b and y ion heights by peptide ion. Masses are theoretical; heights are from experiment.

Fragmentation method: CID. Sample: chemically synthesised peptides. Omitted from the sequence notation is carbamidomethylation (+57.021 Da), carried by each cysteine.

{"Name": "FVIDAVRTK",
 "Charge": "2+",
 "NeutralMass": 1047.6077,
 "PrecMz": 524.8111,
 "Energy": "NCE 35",
 "mz": [147.113, 247.144, 248.160, 252.169, 287.687, 345.201, 360.228, 401.743, 404.262, 451.277, 451.758, 475.255, 503.330, 546.292, 574.367, 645.361, 689.394, 801.462, 802.478, 901.547, 902.509],
 "intensity": [1, 43, 8, 1, 4, 2, 4, 65, 14, 15, 15, 12, 26, 3, 37, 3, 65, 7, 100, 4, 7],
 "assignment": ["y1", "b2", "y2", "y4^2", "y5^2", "y6^2", "b3", "y7^2", "y3", "y8^2", "b8^2", "b4", "y4", "b5", "y5", "b6", "y6", "b7", "y7", "y8", "b8"]}

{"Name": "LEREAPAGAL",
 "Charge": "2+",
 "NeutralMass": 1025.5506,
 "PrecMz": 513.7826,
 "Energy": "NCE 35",
 "mz": [203.139, 243.134, 260.160, 300.161, 331.198, 384.206, 399.235, 412.717, 428.250, 448.235, 457.241, 499.287, 528.278, 599.315, 628.330, 696.367, 767.405, 784.431, 824.426, 895.463, 913.474],
 "intensity": [2, 1, 2, 1, 1, 1, 2, 6, 15, 100, 1, 1, 1, 16, 1, 1, 8, 1, 5, 10, 1],
 "assignment": ["y2", "b2", "y3", "b5^2", "y4", "b7^2", "b3", "b8^2", "y5", "b9^2", "y9^2", "y6", "b4", "b5", "y7", "b6", "b7", "y8", "b8", "b9", "y9"]}

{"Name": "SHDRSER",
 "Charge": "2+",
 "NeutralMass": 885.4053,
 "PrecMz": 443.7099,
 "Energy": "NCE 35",
 "mz": [175.119, 225.098, 274.151, 292.133, 304.162, 331.664, 340.125, 356.654, 391.194, 400.194, 496.226, 547.295, 583.258, 662.322, 712.301, 799.381],
 "intensity": [63, 46, 100, 3, 6, 15, 46, 8, 33, 22, 9, 41, 7, 7, 85, 2],
 "assignment": ["y1", "b2", "y4^2", "b5^2", "y2", "y5^2", "b3", "b6^2", "y3", "y6^2", "b4", "y4", "b5", "y5", "b6", "y6"]}